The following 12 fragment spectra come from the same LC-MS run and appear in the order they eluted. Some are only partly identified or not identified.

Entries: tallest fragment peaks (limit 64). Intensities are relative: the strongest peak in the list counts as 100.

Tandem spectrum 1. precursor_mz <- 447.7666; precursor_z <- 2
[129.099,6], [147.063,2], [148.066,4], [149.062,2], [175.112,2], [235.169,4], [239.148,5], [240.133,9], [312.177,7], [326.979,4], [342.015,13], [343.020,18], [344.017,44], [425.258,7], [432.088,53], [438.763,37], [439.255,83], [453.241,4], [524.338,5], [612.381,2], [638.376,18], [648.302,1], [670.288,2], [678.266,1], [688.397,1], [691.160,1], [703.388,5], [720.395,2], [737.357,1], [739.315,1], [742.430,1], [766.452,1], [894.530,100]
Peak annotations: b2-H2O (239.148), b2-NH3 (240.133), y2 (312.177), y3 (425.258), prec-H2O(2+) (438.763), prec-NH3(2+) (439.255), b4-NH3 (453.241), y4 (524.338), y5 (638.376), b6-NH3 (703.388), prec (894.530)
Proposed peptide: QKNVIHR - 98%
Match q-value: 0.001

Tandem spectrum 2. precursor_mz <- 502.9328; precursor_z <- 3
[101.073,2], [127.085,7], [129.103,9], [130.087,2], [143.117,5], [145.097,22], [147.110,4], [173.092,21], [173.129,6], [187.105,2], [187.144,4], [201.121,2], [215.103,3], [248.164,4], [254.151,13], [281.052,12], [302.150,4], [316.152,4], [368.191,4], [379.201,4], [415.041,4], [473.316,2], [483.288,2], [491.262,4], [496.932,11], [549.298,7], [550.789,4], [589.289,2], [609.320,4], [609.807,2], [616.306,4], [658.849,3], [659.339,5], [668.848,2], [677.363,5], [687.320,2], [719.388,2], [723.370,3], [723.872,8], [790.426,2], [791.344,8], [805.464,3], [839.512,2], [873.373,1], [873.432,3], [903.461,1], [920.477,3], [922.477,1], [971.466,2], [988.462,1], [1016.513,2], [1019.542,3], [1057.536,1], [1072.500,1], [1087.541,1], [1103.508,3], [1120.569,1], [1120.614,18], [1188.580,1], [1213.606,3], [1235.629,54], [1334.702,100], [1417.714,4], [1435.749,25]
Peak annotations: y1-H2O (129.103), y1-NH3 (130.087), a2 (145.097), y1 (147.110), b2 (173.092), internal-TV-CO (173.129), internal-TV (201.121), internal-VD (215.103), y2 (248.164), b3-H2O (254.151), internal-TVD (316.152), y3 (379.201), prec-H2O(3+) (496.932), y5 (549.298), y11-H2O(2+) (609.320), y11-NH3(2+) (609.807), y12-H2O(2+) (658.849), y12-NH3(2+) (659.339), y6 (677.363), y7 (805.464), y8-NH3 (903.461), y8 (920.477), y9 (1019.542), y10 (1120.614), y11 (1235.629), y12 (1334.702), y13-H2O (1417.714), y13 (1435.749)
Proposed peptide: ATVDTVDKQGIMTK - 99%
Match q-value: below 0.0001

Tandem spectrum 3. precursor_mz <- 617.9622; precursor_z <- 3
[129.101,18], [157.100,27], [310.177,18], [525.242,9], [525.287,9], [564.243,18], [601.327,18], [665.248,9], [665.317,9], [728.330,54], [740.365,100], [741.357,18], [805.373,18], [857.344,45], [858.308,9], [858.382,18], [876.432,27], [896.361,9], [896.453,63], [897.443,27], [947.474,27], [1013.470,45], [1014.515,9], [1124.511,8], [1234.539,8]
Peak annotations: a2 (157.100), y2 (310.177), b7 (728.330), y7 (740.365), y9 (896.453), b10 (1013.470)
Proposed peptide: SPNVSENEVGVGGTSQYK - 90%
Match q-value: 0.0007

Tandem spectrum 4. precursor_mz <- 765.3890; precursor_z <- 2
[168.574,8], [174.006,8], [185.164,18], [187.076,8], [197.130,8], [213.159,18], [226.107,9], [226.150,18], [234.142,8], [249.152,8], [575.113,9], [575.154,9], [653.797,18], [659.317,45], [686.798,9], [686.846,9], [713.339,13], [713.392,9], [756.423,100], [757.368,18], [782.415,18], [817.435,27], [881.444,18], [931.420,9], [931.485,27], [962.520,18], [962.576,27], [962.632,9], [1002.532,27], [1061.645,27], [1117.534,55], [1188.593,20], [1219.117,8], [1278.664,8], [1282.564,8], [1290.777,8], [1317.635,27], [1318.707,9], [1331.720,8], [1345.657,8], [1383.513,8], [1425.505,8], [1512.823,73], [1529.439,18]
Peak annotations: a2 (185.164), b2 (213.159), y11(2+) (659.317), b7 (713.339), y6 (817.435), y7 (931.485), y8 (1002.532), y9 (1117.534), y10 (1188.593), y11 (1317.635)
Proposed peptide: IVEADANVNDWKR - 90%
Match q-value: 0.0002

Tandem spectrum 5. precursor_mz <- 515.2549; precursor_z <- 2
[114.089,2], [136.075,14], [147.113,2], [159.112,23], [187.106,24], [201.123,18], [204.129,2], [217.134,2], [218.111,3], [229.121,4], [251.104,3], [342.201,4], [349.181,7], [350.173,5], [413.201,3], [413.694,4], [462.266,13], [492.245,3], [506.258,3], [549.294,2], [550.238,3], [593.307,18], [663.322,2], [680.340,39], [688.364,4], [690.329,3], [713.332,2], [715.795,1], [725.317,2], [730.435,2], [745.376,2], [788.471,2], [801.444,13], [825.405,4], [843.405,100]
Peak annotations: immonium Y (136.075), a2 (159.112), b2 (187.106), internal-IS (201.123), internal-YS (251.104), y3 (349.181), b3 (350.173), y7-H2O(2+) (413.201), y7-NH3(2+) (413.694), y4 (462.266), prec-H2O(2+) (506.258), b5-H2O (550.238), y5 (593.307), b6-H2O (663.322), y6 (680.340), y7-H2O (825.405), y7 (843.405)
Proposed peptide: SVYSMISSR - 99%
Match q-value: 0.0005

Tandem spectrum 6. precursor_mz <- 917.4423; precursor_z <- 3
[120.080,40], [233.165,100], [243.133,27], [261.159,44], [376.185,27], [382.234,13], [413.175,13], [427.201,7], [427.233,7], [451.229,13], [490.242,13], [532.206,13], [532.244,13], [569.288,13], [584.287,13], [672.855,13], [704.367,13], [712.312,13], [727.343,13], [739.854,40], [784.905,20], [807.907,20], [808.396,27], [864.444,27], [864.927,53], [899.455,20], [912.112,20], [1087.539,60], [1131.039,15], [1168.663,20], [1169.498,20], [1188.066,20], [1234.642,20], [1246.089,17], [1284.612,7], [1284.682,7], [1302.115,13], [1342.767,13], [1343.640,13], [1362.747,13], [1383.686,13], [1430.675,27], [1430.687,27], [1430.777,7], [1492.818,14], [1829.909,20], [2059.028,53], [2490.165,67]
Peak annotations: immonium F (120.080), a2 (233.165), b2 (261.159), b3 (376.185), y11-H2O(2+) (569.288), y16(2+) (807.907), y17(2+) (864.444), y21(2+) (1087.539), y22(2+) (1131.039), y23(2+) (1188.066), y25(2+) (1302.115), y13 (1343.640), y14 (1430.687), y20 (2059.028), y24 (2490.165)
Proposed peptide: FIDNSDTETIAISTSDHETGGLVTAR - 90%
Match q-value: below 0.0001

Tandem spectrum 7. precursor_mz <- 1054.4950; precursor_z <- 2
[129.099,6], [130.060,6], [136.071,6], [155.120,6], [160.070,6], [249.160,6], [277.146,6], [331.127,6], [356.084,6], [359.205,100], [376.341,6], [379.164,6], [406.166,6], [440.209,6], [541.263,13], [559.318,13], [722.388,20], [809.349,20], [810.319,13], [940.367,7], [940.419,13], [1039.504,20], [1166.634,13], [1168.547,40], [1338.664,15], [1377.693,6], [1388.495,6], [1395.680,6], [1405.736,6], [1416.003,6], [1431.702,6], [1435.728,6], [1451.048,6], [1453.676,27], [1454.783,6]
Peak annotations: a2 (249.160), internal-TND (331.127), y3 (359.205), internal-YTN (379.164), b4 (541.263), y5 (559.318), y6 (722.388), b7-H2O (809.349), b7-NH3 (810.319), y9 (1039.504), y10 (1168.547), y12 (1338.664), y13 (1453.676)
Proposed peptide: LYYTNDGLEDTTYSLPSR - 90%
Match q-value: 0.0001

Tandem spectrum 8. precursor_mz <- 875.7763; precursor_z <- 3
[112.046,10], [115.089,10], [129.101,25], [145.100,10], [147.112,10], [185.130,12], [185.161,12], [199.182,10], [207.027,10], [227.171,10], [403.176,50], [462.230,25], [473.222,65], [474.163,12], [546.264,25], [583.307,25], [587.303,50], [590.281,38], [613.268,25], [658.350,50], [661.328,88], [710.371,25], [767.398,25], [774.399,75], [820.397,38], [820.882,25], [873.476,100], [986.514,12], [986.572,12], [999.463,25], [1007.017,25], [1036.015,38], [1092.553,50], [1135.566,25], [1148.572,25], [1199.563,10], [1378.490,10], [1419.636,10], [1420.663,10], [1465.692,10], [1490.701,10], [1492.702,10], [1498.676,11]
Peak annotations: y1-H2O (129.101), y1 (147.112), y5 (462.230), y6 (590.281), y7 (661.328), y8 (774.399), b15(2+) (820.397), y9 (873.476), y10 (986.572), y19(2+) (1007.017), y22(2+) (1148.572), b14-H2O (1492.702)
Proposed peptide: EVTPGEPSKVIEDEEIVIAQGNGSK - 90%
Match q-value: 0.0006

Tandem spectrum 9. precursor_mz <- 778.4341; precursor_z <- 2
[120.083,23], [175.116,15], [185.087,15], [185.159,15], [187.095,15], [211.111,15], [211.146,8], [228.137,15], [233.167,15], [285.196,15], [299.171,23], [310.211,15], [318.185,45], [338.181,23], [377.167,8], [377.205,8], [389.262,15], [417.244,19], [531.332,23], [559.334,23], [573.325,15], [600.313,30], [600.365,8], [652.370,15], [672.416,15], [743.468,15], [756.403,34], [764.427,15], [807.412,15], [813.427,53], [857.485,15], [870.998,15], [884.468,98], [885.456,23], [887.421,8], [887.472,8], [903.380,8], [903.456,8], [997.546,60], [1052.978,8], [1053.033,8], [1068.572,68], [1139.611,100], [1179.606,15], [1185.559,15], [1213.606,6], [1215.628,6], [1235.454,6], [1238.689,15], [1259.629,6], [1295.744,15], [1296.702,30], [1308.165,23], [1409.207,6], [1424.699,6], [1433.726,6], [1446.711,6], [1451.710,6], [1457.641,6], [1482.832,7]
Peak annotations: immonium F (120.083), y1 (175.116), a2 (233.167), internal-GVAA (299.171), b3 (318.185), y2 (338.181), b4 (417.244), a6 (531.332), b6 (559.334), y4 (600.313), b7 (672.416), y6 (756.403), y7 (813.427), b10 (857.485), y8 (884.468), y9 (997.546), y10 (1068.572), y11 (1139.611), y12 (1238.689)
Proposed peptide: IFGVAALAGGVYVYR - 99%
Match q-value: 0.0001

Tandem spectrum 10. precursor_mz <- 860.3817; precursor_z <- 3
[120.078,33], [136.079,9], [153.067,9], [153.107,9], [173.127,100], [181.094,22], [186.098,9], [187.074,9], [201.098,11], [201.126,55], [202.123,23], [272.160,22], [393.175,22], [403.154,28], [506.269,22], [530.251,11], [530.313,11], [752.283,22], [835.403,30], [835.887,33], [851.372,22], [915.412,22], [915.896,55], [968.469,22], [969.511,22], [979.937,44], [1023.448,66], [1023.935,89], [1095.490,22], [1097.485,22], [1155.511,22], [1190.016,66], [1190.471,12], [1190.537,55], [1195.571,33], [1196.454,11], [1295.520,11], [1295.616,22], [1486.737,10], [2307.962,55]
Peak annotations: immonium F (120.078), a2 (173.127), internal-AD (187.074), b2 (201.126), b3 (272.160), y4 (506.269), y14(2+) (835.403), y15(2+) (915.412), y16(2+) (979.937), y17(2+) (1023.448), y20(2+) (1190.016), y10 (1195.571), y19 (2307.962)
Proposed peptide: SIADFSEC(cam)PMFVMDEADKMLSR - 90%
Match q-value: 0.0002

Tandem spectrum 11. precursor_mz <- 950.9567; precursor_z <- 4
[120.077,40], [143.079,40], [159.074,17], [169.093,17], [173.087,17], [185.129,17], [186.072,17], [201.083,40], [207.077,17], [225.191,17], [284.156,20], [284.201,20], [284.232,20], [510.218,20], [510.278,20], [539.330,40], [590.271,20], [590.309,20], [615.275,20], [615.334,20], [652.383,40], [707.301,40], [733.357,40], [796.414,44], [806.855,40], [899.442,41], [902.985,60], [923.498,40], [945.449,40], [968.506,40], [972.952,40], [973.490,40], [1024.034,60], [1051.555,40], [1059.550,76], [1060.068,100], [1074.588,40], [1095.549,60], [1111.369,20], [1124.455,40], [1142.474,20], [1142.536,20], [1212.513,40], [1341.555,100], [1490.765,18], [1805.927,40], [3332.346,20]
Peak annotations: y14(2+) (796.414), y16(2+) (902.985), y18(2+) (1024.034), y19(2+) (1059.550), b10 (1212.513), b11 (1341.555)
Proposed peptide: C(cam)FGFVHYETAEAAEAAIENVNGMLLNDREVFVGK - 60%; or something else - 40%

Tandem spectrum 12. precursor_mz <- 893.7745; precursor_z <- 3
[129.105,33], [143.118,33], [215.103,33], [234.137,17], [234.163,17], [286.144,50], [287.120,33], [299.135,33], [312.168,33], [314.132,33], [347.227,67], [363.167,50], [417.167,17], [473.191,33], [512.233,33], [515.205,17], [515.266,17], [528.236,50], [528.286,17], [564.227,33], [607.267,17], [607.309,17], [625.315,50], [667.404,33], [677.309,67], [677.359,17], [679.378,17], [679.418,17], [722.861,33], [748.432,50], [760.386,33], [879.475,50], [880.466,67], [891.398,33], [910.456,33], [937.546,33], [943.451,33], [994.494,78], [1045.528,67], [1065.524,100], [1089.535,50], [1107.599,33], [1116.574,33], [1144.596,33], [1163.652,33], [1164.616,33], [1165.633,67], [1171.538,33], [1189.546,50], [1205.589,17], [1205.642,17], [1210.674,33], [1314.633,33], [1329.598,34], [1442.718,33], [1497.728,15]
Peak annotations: b2 (215.103), internal-EGV (286.144), y3 (347.227), b5 (528.236), y7 (748.432), y8 (879.475), b8 (891.398), y9 (994.494), y10 (1065.524), y11 (1164.616), b14-H2O (1497.728)
Proposed peptide: DVPDTSYLPEGVELVADMSSNILSK - 90%
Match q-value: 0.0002

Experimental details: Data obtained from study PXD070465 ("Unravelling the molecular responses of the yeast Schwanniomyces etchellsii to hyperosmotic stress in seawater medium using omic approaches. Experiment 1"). The sample: organism: Schwanniomyces etchellsii; strain: CECT 11406; material: yeast cells. Protein cleavage by trypsin. Mass spectrometer used: TripleTOF 6600+.